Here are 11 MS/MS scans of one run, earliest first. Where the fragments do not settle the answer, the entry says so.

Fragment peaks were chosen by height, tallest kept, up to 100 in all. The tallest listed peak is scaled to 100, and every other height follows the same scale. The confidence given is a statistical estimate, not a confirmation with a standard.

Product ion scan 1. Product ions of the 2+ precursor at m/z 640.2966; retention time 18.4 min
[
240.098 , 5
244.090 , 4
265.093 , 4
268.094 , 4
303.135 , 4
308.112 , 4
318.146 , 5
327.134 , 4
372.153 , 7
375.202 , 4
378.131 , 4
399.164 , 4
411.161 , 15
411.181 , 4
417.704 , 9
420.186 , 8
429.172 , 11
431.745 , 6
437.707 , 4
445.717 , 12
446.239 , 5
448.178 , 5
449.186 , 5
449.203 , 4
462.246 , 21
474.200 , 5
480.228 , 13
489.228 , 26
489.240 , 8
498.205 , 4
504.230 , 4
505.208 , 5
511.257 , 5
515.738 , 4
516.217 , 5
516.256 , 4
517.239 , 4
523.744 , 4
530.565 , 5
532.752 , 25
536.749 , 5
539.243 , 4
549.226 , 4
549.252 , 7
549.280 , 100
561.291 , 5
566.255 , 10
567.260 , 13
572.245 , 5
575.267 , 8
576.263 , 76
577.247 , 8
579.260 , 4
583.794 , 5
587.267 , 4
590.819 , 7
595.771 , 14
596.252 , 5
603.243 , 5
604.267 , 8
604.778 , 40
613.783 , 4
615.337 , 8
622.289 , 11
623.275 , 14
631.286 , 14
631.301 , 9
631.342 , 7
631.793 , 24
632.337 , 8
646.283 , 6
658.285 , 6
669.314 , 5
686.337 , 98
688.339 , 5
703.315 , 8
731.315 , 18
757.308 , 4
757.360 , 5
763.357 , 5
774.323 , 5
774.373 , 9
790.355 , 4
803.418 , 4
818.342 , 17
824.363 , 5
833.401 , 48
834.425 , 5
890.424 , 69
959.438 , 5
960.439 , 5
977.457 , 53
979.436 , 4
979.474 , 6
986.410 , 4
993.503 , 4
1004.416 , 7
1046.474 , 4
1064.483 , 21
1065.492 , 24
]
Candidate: AGSSSGFHSWTR
Assignment confidence: very strong, 99%
Could also be: none
Elemental formula: C55H78N18O18; Calculated monoisotopic mass: 1278.5741 Da; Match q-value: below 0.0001; Observed mass: 1278.579 Da
Interpreted peaks:
y3	462.25
y4	549.28
y5	686.34
y6	833.40
y7	890.42
y7 2+	445.72
y8	977.46
y8 2+	489.23
y9	1064.48
y9 2+	532.75
y10 2+	576.26
y11 2+	604.78
b4	303.14
b8	731.32
b9	818.34
b10	1004.42
y5-NH3	669.31
y8-H2O	959.44
y8-NH3	960.44
y8-H2O 2+	480.23
y9-H2O	1046.47
y9-H2O 2+	523.74
y10-H2O 2+	567.26
y11-H2O 2+	595.77
y11-NH3 2+	596.25
b5-H2O	372.15
b6-H2O	429.17
b10-H2O	986.41
a8	703.32
precursor-H2O 2+	631.29
precursor-NH3 2+	631.79
y9 isotope	1065.49

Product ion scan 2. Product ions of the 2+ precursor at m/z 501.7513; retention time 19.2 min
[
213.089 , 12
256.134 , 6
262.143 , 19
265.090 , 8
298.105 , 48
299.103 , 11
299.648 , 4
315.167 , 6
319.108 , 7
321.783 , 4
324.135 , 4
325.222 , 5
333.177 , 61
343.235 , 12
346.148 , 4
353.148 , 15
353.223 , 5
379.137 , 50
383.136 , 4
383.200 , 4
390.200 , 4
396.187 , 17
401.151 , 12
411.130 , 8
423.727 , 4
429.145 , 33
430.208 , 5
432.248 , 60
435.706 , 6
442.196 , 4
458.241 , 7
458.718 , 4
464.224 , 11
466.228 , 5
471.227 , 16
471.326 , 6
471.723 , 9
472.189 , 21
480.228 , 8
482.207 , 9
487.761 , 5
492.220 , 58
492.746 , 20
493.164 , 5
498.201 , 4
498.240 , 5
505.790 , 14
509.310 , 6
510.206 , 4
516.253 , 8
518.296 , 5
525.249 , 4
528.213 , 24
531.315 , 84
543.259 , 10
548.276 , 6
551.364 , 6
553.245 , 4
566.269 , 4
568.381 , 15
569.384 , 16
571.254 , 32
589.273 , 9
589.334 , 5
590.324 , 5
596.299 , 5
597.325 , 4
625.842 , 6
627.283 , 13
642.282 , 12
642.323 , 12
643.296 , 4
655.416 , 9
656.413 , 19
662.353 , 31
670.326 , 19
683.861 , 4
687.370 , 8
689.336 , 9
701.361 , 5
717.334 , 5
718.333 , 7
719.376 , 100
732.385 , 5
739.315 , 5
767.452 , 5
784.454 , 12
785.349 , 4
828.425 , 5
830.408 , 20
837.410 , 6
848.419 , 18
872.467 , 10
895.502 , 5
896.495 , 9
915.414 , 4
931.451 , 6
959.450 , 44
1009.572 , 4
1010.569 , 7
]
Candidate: AT(-h2o)EGMVVADK
Assignment confidence: strong, 90%
Could also be: none
Elemental formula: C42H71N11O15S; Calculated monoisotopic mass: 1001.4852 Da; Observed mass: 1001.488 Da
Interpreted peaks:
y2	262.14
y3	333.18
y4	432.25
y5	531.32
y6	662.35
y7	719.38
y8	848.42
y9	931.45
y9 2+	466.23
b5	472.19
b6	571.25
b7	670.33
y3-H2O	315.17
y7-H2O	701.36
y8-H2O	830.41
b6-H2O	553.25
a3	256.13
a6	543.26
precursor-H2O 2+	492.75
internal T(-h2o)EGM	401.15

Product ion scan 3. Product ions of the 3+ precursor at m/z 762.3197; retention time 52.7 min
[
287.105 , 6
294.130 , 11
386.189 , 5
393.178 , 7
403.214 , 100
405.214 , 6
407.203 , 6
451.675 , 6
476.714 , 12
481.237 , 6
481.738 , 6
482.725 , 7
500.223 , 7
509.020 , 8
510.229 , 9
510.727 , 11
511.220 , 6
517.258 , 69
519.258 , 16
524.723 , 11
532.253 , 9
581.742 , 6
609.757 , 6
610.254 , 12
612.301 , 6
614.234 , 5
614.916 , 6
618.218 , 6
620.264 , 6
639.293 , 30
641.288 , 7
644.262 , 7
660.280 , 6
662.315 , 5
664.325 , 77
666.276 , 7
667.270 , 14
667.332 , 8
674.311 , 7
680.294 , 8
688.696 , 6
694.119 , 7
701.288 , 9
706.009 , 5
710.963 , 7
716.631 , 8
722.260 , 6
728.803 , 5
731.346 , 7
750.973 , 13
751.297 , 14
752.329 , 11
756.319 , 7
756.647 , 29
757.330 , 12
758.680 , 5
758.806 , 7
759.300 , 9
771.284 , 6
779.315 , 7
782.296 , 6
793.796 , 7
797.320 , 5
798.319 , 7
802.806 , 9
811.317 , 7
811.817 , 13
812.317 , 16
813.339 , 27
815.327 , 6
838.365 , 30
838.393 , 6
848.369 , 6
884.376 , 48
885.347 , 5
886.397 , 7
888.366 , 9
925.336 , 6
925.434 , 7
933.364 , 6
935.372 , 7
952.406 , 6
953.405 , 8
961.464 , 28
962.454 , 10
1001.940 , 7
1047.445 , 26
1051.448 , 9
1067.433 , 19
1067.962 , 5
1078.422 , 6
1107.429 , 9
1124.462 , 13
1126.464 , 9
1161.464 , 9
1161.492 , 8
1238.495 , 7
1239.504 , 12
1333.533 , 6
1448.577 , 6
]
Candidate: LDC(pam)HVC(pam)AYNGDNC(pam)FNPMR
Assignment confidence: very strong, 99%
Could also be: none
Elemental formula: C94H141N29O30S4; Calculated monoisotopic mass: 2283.9282 Da; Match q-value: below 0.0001; Observed mass: 2283.937 Da
Interpreted peaks:
y3	403.21
y4	517.26
y5	664.33
y6	838.37
y7	952.41
y7 2+	476.71
y8	1067.43
y9	1124.46
y10	1238.50
y11 2+	701.29
b5	639.29
b6	813.34
b7	884.38
b8	1047.45
b9	1161.49
b10 2+	609.76
b11	1333.53
b11 2+	667.27
b13 2+	811.32
y3-NH3	386.19
y4-NH3	500.22
y7-NH3	935.37
y9-NH3	1107.43
y13-NH3 2+	815.33
b13-NH3 2+	802.81
b15-NH3 2+	933.36
precursor-H2O 3+	756.32
precursor-NH3 3+	756.65
b13 2+ isotope	811.82
b13 2+ 2nd isotope	812.32

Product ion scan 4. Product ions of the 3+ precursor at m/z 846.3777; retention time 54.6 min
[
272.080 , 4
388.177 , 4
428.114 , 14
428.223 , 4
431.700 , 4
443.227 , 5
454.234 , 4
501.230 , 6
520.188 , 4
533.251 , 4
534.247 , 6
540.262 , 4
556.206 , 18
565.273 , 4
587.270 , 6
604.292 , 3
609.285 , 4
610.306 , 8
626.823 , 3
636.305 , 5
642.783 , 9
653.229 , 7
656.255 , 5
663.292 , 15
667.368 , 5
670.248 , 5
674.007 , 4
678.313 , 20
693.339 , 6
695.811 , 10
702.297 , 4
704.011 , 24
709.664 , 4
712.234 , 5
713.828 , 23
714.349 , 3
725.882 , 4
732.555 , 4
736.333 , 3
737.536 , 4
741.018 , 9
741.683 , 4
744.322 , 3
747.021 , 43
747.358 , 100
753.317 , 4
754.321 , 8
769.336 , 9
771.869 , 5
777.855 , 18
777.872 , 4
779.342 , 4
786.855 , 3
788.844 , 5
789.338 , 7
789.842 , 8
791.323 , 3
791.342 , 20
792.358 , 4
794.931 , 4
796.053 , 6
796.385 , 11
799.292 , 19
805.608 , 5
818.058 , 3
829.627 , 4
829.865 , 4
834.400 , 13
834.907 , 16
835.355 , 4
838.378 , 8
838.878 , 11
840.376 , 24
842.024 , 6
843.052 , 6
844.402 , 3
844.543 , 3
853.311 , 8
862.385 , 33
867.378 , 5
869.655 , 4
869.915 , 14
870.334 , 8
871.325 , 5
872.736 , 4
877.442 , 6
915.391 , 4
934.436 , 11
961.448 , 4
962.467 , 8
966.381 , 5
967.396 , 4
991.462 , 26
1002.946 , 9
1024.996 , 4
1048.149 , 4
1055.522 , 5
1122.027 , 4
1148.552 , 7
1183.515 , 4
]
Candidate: C(triox)FEKNEAIQAAHDAVAQEGQC(pam)R
Assignment confidence: strong, 85%
Could also be: none
Elemental formula: C102H161N33O39S2; Calculated monoisotopic mass: 2536.1071 Da; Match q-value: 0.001; Observed mass: 2536.111 Da
Interpreted peaks:
y4	534.25
y5	663.29
y6	791.34
y7	862.39
y7 2+	431.70
y8	961.45
y11 2+	642.78
y12 2+	678.31
y13 2+	713.83
y14 2+	777.86
y15 2+	834.40
y16 2+	869.92
y17 2+	934.44
y18 2+	991.46
y19 2+	1055.52
y19 3+	704.01
y20 3+	747.02
b3	428.11
b4	556.21
b5	670.25
b6	799.29
b7	870.33
b12 2+	695.81
b13 2+	753.32
b14 2+	788.84
b15 2+	838.38
y14-NH3 2+	769.34
b5-NH3	653.23
b7-NH3	853.31
b8-NH3	966.38
b13-H2O 2+	744.32
b15-NH3 2+	829.87
precursor-H2O 3+	840.38
internal KNEA	443.23
internal EKNE	501.23
y20 3+ isotope	747.36
y15 2+ isotope	834.91
b15 2+ isotope	838.88

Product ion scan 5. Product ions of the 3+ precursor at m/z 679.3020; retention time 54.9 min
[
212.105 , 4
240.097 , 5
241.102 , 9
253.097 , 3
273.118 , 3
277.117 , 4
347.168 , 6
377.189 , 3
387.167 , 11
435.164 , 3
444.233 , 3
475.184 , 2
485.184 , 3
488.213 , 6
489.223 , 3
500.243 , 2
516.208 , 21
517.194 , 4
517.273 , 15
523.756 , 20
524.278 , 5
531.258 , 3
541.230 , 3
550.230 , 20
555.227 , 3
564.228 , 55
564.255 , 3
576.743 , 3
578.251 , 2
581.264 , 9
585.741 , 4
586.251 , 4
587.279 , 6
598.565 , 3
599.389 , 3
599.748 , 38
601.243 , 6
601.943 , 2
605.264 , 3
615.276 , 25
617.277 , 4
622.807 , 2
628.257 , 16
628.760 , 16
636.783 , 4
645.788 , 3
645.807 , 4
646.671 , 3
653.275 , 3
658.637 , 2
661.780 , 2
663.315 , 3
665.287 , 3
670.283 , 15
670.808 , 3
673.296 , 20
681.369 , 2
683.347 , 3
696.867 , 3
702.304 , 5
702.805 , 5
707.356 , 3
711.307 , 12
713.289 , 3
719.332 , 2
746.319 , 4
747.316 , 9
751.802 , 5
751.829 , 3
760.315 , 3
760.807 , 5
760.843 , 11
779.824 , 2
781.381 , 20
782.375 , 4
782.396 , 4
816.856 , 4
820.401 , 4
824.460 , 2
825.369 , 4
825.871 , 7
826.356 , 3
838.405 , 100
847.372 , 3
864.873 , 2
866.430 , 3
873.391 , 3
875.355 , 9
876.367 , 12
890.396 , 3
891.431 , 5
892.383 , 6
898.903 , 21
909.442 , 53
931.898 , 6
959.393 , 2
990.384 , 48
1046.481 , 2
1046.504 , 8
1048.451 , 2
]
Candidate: QE(-h2o)FEVMEDHAGTYGLGDR
Assignment confidence: strong, 85%
Could also be: none
Elemental formula: C87H126N24O31S; Calculated monoisotopic mass: 2034.8742 Da; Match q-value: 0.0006; Observed mass: 2034.884 Da
Interpreted peaks:
y3	347.17
y5	517.27
y7	781.38
y8	838.41
y9	909.44
y10	1046.50
y10 2+	523.76
y11 2+	581.26
y12 2+	645.79
y13 2+	711.31
y14 2+	760.84
y15 2+	825.37
y16 2+	898.90
b2	240.10
b3	387.17
b4	516.21
b5	615.28
b6	746.32
b7	875.36
b8	990.38
b9 2+	564.23
b10 2+	599.75
b11 2+	628.26
b13 2+	760.32
y2-NH3	273.12
y5-NH3	500.24
y6-NH3	663.32
y8-H2O	820.40
y9-H2O	891.43
y12-H2O 2+	636.78
y13-H2O 2+	702.30
y13-NH3 2+	702.81
y14-H2O 2+	751.83
y15-NH3 2+	816.86
y16-NH3 2+	890.40
b9-H2O 2+	555.23
b13-NH3 2+	751.80
b14-H2O 2+	779.82
b16-H2O 2+	864.87
a2	212.11
a4	488.21
a5	587.28
precursor-H2O 3+	673.30
internal FE	277.12
internal VMED	475.18
b11 2+ isotope	628.76
y15 2+ isotope	825.87

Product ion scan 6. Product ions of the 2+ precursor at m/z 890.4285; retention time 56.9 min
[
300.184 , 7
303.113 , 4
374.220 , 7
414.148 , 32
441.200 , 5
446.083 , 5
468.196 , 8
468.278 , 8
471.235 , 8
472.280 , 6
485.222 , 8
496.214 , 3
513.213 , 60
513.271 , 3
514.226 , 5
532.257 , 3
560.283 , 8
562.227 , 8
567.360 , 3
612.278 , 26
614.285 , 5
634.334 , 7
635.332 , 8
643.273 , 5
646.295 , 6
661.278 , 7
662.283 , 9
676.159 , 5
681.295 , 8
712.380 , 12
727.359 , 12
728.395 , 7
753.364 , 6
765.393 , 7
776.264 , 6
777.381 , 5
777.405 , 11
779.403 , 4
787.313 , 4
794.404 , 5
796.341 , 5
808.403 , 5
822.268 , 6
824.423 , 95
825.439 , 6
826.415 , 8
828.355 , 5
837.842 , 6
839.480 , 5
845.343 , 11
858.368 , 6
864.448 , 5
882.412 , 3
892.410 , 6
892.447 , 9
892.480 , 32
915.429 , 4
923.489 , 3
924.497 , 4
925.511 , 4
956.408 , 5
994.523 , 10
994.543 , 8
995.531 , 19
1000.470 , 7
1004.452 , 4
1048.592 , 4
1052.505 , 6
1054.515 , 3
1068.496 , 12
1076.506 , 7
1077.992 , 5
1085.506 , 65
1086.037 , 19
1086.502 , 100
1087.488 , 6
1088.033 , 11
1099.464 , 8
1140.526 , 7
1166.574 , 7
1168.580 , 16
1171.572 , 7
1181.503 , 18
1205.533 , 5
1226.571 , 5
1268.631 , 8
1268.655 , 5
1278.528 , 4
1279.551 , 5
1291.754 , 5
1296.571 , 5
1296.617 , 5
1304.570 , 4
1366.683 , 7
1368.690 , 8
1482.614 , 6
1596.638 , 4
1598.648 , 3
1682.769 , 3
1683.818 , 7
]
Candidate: MNGQ(-nh3)VVC(pam)AVPHNLESK
Assignment confidence: weak, 50%
Could also be: MN(-nh3)GQVVC(pam)AVPHNLESK [very weak, 25%]
Localization is not certain.
Observed mass: 1778.842 Da
Interpreted peaks, taking the likeliest candidate:
y6	727.36
y7	824.42
y8	923.49
y9	994.52
y10	1168.58
y11 2+	634.33
b3	303.11
b4	414.15
b5	513.21
b6	612.28
b12	1304.57

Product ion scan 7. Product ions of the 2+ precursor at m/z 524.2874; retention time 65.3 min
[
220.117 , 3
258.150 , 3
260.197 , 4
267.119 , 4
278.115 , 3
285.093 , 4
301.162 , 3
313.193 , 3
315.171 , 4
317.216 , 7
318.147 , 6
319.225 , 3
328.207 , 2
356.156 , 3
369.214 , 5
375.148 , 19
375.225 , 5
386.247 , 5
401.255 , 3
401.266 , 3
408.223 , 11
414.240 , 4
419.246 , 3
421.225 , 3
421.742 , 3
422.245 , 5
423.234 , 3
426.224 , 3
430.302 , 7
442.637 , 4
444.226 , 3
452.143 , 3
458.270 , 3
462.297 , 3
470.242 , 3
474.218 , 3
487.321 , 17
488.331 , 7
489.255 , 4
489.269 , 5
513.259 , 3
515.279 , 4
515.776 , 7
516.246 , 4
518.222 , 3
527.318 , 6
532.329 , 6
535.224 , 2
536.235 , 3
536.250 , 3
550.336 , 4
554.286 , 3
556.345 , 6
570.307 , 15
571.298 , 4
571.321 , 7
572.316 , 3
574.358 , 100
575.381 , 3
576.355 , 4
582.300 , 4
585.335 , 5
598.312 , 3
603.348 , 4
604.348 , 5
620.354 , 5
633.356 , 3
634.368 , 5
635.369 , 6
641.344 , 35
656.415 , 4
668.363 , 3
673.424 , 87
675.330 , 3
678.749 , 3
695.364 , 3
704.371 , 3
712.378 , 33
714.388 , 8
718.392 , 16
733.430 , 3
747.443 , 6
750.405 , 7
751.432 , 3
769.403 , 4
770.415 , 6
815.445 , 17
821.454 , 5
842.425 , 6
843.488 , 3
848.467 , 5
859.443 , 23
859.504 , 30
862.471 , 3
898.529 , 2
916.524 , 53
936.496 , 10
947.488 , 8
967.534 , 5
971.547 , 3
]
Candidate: MGWVSGLGLK
Assignment confidence: very strong, 99%
Could also be: none
Elemental formula: C48H78N12O12S; Calculated monoisotopic mass: 1046.5583 Da; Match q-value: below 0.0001; Observed mass: 1046.560 Da
Interpreted peaks:
y2	260.20
y3	317.22
y4	430.30
y5	487.32
y6	574.36
y7	673.42
y8	859.50
y9	916.52
b3	375.15
b4	474.22
y6-H2O	556.35
y7-H2O 2+	328.21
y8-NH3 2+	421.74
precursor-H2O 2+	515.28
precursor-NH3 2+	515.78

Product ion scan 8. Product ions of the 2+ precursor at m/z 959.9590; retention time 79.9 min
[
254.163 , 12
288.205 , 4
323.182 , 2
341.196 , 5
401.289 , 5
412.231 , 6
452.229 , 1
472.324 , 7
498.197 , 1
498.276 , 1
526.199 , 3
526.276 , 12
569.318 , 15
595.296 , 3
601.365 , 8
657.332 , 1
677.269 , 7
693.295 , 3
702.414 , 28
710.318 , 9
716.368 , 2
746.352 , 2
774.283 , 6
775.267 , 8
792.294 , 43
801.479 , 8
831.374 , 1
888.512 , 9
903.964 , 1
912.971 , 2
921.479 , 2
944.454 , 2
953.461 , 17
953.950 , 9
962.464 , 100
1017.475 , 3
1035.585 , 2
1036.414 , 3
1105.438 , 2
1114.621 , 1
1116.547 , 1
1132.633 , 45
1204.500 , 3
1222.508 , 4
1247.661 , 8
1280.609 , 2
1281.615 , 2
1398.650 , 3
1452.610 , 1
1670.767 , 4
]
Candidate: FSPDLWGVSVC(pam)T(-h2o)VDGQR
Assignment confidence: very weak, 25%
Could also be: FSPDLWGVSVC(pam)TVD(-h2o)GQR [very weak, 15%]
Localization is not certain.
Observed mass: 1917.903 Da
Interpreted peaks, taking the likeliest candidate:
y6	657.33
y7	831.37
y9	1017.48
y10	1116.55
b6	746.35

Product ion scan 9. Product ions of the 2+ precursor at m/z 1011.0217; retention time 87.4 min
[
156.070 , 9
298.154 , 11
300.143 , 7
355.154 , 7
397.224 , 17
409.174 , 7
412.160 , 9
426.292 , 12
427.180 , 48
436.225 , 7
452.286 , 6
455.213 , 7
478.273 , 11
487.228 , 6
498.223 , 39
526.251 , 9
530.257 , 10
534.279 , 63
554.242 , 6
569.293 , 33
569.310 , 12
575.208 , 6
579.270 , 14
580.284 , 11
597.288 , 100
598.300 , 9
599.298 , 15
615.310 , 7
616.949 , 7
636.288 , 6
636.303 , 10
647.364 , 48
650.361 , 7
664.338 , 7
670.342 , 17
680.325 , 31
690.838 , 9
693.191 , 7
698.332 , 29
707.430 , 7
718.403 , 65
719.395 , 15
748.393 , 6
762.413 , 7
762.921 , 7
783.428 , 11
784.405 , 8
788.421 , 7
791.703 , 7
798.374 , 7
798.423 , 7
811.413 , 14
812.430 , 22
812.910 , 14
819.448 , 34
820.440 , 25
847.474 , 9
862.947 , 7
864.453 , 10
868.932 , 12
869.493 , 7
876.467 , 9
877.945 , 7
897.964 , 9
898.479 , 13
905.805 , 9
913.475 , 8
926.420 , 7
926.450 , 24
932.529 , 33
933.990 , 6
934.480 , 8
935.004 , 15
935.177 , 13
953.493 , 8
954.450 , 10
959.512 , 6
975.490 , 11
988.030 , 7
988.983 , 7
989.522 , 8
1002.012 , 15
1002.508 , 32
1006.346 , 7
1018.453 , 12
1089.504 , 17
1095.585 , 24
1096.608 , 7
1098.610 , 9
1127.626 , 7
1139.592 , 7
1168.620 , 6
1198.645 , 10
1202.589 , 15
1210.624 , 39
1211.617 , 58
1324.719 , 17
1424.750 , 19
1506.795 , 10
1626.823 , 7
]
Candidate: APVDDVTLDYLTALHVAAH
Assignment confidence: very strong, 99%
Could also be: none
Elemental formula: C91H141N23O29; Calculated monoisotopic mass: 2020.0266 Da; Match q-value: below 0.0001; Observed mass: 2020.029 Da
Interpreted peaks:
y3	298.15
y4	397.22
y5	534.28
y6	647.36
y7	718.40
y8	819.45
y9	932.53
y10	1095.59
y11	1210.62
y13	1424.75
y14 2+	762.41
y18 2+	975.49
b5	498.22
b6	597.29
b7	698.33
b8	811.41
b9	926.45
b10	1089.50
b11	1202.59
b15 2+	812.91
b17 2+	897.96
b6-H2O	579.27
b7-H2O	680.33
a6	569.29
a7	670.34
a8	783.43
precursor-H2O 2+	1002.01
precursor-NH3 2+	1002.51
internal PVDD	427.18
internal PVDDV	526.25
y14 2+ isotope	762.92
y11 isotope	1211.62

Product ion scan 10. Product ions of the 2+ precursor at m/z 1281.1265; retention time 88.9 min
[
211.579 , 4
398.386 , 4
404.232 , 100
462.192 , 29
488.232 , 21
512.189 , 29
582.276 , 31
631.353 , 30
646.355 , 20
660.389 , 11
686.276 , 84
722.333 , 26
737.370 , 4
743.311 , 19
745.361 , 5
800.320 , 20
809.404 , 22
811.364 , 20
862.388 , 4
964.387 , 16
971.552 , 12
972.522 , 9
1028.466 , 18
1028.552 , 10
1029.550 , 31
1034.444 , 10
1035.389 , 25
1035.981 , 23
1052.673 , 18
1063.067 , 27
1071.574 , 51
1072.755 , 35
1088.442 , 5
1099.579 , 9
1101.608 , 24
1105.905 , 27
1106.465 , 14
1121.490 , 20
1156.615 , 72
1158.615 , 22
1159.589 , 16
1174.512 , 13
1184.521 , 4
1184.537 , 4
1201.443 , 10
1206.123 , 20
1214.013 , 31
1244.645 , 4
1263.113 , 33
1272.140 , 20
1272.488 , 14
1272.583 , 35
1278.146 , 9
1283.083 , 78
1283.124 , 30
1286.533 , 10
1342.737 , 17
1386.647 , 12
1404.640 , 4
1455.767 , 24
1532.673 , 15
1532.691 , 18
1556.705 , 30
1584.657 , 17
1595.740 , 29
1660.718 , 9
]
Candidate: EDC(pam)PGLNYAALVSGAGPSQAALWAK with an M+1 precursor
Assignment confidence: very weak, 25%
Could also be: none
Observed mass: 2560.238 Da (M+1 peak)
Interpreted peaks:
y3	404.23
y10	1028.55
y11	1099.58
y12	1156.62
y14	1342.74
y15	1455.77
y22 2+	1071.57
y23 2+	1158.62
b6	686.28
b7	800.32
b9	1034.44
b13	1404.64
b15	1532.69
y22-NH3 2+	1063.07
b10-NH3	1088.44
b13-H2O	1386.65
precursor-NH3 2+	1272.14
y10 isotope	1029.55

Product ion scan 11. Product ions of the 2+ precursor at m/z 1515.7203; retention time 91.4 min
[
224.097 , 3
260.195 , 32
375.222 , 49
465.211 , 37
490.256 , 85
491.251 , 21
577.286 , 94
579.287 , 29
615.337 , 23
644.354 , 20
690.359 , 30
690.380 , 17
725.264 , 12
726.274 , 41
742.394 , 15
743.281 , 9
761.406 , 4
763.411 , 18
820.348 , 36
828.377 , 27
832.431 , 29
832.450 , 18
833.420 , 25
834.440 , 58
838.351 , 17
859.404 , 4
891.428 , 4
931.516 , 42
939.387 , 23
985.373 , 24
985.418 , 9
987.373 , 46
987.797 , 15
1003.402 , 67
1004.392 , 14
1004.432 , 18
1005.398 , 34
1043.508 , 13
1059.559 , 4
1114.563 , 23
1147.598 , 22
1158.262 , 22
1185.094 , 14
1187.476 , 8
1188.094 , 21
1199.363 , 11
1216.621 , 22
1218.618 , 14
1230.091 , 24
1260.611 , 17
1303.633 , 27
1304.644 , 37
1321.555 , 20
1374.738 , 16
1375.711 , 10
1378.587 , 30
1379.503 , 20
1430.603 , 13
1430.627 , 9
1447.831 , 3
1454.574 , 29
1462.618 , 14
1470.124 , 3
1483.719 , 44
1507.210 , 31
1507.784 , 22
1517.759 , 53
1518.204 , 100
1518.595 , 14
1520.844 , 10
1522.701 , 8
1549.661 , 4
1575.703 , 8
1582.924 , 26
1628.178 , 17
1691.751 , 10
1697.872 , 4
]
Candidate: SYSSSSGSLM(ox)PSLENLDLSQVAAISN(deam)DLK
Assignment confidence: moderate, 65%
Could also be: none
Observed mass: 3029.426 Da
Interpreted peaks:
y2	260.20
y3	375.22
y4	490.26
y5	577.29
y6	690.36
y7	761.41
y8	832.45
y9	931.52
y10	1059.56
y13	1374.74
y22 2+	1188.09
y23 2+	1216.62
y25 2+	1303.63
b8	743.28
b10	1003.40
b12	1187.48
b8-H2O	725.26
b9-H2O	838.35
precursor-CH4SO 2+	1483.72
precursor-NH3 2+	1507.21

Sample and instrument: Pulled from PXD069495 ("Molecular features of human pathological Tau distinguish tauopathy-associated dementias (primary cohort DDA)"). Material from Homo sapiens was analysed. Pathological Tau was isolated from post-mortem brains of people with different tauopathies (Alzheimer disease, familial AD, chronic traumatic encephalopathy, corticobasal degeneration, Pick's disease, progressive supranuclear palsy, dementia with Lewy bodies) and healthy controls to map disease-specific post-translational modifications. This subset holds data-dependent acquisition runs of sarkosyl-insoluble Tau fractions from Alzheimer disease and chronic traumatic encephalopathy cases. Recorded for this sample: material: cerebral cortex; clinical group: chronic traumatic encephalopathy; extract: sarkosyl-insoluble fraction. Proteolysis was carried out with trypsin. Spectra were acquired on timsTOF Pro.